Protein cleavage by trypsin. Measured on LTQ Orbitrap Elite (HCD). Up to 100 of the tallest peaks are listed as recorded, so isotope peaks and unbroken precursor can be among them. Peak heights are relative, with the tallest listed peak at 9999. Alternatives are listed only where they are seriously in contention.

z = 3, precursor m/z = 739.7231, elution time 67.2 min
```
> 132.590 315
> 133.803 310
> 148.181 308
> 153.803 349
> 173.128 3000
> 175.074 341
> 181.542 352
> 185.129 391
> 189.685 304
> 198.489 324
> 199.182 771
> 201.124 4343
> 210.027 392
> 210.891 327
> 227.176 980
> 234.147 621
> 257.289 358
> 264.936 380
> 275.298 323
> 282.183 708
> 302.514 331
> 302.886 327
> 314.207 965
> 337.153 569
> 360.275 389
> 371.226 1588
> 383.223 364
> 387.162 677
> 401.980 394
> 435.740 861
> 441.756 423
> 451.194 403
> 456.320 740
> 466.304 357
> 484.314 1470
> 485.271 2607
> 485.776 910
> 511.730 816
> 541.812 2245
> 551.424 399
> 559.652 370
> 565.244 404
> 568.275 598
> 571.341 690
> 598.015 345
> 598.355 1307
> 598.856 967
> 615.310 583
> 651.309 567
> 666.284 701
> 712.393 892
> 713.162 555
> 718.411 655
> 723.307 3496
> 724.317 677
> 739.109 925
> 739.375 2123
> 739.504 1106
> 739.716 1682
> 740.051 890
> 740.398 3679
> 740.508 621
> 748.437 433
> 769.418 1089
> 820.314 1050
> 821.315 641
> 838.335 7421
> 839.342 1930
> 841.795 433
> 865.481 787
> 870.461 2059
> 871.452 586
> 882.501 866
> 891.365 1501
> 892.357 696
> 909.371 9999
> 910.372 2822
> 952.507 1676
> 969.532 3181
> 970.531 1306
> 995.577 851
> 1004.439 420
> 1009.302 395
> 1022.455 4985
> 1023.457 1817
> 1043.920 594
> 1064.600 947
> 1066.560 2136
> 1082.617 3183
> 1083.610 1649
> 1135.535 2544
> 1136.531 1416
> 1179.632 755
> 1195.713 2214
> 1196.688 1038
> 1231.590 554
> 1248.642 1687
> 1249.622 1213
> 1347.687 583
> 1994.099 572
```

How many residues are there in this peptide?
It has 22 residues.

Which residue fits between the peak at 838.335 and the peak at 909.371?
For a gap of 71.036, the match is alanine (A), with residue mass 71.037.

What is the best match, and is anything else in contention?
SLLGLSGNQVLLLADGTNNCSK
Match confidence: 99%

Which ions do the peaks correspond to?
- y2, 234.147
- y3, 337.153
- y4, 451.194
- y5, 565.244
- y6, 666.284
- y7, 723.307
- y8, 838.335
- y9, 909.371
- y10, 1022.455
- y10(2+), 511.730
- y11, 1135.535
- y11(2+), 568.275
- y12, 1248.642
- y13, 1347.687
- b2, 201.124
- b3, 314.207
- b4, 371.226
- b5, 484.314
- b6, 571.341
- b9, 870.461
- b10, 969.532
- b11, 1082.617
- b12, 1195.713
- y8-H2O, 820.314
- y9-H2O, 891.365
- y9-NH3, 892.357
- y10-H2O, 1004.439
- y12-NH3, 1231.590
- b5-H2O, 466.304
- b10-NH3, 952.507
- b11-H2O, 1064.600
- a2, 173.128
- a5, 456.320
- parent(3+), 739.716
- LA internal, 185.129
- LL internal, 227.176
- SGNQ internal, 387.162
- parent(3+) M+1, 740.051
- y8-H2O M+1, 821.315
- y8 M+1, 839.342
- y9 M+1, 910.372
- b10 M+1, 970.531
- y10 M+1, 1023.457
- b11 M+1, 1083.610
- y11 M+1, 1136.531

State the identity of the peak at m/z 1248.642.
mz=1248.642; ion=y12; description=the last 12 residues (LLLADGTNNCSK), charge 1+

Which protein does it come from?
Elongator complex protein 1 (elp1, O59704), residues 472 to 493.

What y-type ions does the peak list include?
y2, y3, y4, y5, y6, y7, y8, y9, y10, y11, y12 and y13.

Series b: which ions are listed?
b2, b3, b4, b5, b6, b9, b10, b11 and b12.